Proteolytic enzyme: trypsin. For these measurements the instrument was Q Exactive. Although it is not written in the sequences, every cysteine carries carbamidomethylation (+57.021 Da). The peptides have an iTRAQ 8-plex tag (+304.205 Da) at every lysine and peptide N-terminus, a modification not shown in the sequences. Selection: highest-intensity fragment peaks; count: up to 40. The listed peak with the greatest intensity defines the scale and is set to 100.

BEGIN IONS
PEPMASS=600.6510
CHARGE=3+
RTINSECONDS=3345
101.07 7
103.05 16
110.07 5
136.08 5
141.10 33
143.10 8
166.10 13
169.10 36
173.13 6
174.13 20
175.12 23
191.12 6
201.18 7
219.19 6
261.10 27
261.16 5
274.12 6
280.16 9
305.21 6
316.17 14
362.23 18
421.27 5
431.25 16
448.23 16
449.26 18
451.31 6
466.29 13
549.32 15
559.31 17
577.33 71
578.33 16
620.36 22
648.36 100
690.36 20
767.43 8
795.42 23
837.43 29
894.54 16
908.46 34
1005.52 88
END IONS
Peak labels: Imm-Q (101.07); int. PA-CO (141.10); int. PA (169.10); y1 (175.12); int. FL (261.16); int. CL (274.12); cleaved tag (305.21); int. AFP (316.17); b1 (362.23); a2 (421.27); b2-H2O (431.25); y3 (448.23); b2 (449.26); a3 (549.32); b3-H2O (559.31); b3 (577.33); a4 (620.36); b4 (648.36); y5 (690.36); b5 (795.42); y6 (837.43); y7 (908.46); y8 (1005.52)
Possible peptides:
  GSQAFPAFLECLR (99%)
Modified residues: only the fixed ones | Elemental formula: C74[13C]7H126N21[15N]O22S | Bond coverage: 10 of 12 | Source protein: Caspase 9 (A0A1B0RYM5) | Residues whose order the peaks leave open: L9-E10, C11-L12